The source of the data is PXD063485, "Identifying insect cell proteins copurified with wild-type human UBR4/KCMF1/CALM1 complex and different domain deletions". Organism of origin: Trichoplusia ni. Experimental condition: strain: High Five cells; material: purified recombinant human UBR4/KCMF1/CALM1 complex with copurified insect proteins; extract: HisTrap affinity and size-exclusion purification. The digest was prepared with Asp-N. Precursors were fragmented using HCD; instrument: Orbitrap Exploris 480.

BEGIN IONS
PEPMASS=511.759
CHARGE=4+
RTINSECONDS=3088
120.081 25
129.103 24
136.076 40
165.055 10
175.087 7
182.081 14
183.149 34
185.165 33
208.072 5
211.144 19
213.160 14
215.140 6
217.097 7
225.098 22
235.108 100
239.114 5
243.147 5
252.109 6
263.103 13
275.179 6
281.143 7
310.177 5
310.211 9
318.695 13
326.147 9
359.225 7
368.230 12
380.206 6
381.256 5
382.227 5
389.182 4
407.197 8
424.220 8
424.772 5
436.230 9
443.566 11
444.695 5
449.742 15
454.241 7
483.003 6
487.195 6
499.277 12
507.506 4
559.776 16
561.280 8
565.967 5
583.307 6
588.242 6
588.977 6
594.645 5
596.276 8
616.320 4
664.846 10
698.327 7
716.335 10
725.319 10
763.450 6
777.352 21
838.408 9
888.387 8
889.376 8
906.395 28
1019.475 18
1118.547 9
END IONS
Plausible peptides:
* DFSHTKPIVIESEHNKY (almost certain)
Molecular formula: C92H138N24O29
Calculated monoisotopic mass: 2043.0062 Da
Matched intensity: 75%
Bonds covered: 14 of 16
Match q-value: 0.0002
Protein match: GATOR complex protein NPRL3 (LOC113496034, A0A7E5VRX3)
Protein positions: 515-531
Species: Trichoplusia ni
Peak labels: 182.081 = y1 +Y; 310.177 = y2 +K; 424.220 = y3 +N; 561.280 = y4 +H; 281.143 = y4++; 777.352 = y6 +SE; 389.182 = y6++; 906.395 = y7 +E; 1019.475 = y8 +I; 1118.547 = y9 +V; 559.776 = y9++; 616.320 = y10++ +I; 664.846 = y11++ +P; 443.566 = y11+++; 594.645 = y15+++; 483.003 = y16++++ +F; 263.103 = b2 +DF; 487.195 = b4 +SH; 588.242 = b5 +T; 716.335 = b6 +K; 407.197 = b7++ +P; 888.387 = y7-H2O; 889.376 = y7-NH3; 444.695 = y7-H2O++; 698.327 = b6-H2O; 235.108 = a2; 507.506 = precursor-NH3++++; 183.149 = PI-CO internal; 185.165 = IV-CO internal; 211.144 = PI internal; 213.160 = IV internal; 225.098 = SH internal; 239.114 = HT internal; 243.147 = NK internal; 252.109 = HN internal; 310.211 = PIV internal; 326.147 = SHT internal; 380.206 = HNK internal; 454.241 = SHTK internal; 120.081 = immonium F; 136.076 = immonium Y